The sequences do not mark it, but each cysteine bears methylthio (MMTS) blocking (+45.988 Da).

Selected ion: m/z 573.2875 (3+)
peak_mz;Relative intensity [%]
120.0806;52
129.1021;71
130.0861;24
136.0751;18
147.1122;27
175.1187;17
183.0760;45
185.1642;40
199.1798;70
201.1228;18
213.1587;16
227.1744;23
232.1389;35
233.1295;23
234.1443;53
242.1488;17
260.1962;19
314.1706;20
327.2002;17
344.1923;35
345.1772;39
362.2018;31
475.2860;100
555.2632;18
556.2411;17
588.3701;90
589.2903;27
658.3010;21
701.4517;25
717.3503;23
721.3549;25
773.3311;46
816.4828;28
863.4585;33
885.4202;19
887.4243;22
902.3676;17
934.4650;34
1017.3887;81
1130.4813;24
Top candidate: KELGDDDEDLLIQSK - firm
Elemental formula: C72H120N18O30; Calculated mass: 1716.8418 Da; Precursor mass error: -0.6 ppm; Cleavages seen: 9 of 14; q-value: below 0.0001; Observed mass: 1716.841 Da; Stretches of unproven order: K1-D6
Fragment annotation: 147.1122 [y1 +K] | 234.1443 [y2 +S] | 362.2018 [y3 +Q] | 475.2860 [y4 +I] | 588.3701 [y5 +L] | 701.4517 [y6 +L] | 816.4828 [y7 +D] | 658.3010 [b6] | 773.3311 [b7 +D] | 902.3676 [b8 +E] | 1017.3887 [b9 +D] | 1130.4813 [b10 +L] | 129.1021 [y1-H2O] | 130.0861 [y1-NH3] | 344.1923 [y3-H2O] | 345.1772 [y3-NH3] | 199.1798 [internal-LL-CO] | 227.1744 [internal-LL] | 242.1488 [internal-IQ]

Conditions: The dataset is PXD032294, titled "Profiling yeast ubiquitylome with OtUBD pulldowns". The biological source of the sample is Saccharomyces cerevisiae. Sample conditions: material: whole cell lysate, affinity pulldown eluate; medium: YPD; time: mid-exponential phase. The digestion used trypsin. Recorded on Q Exactive.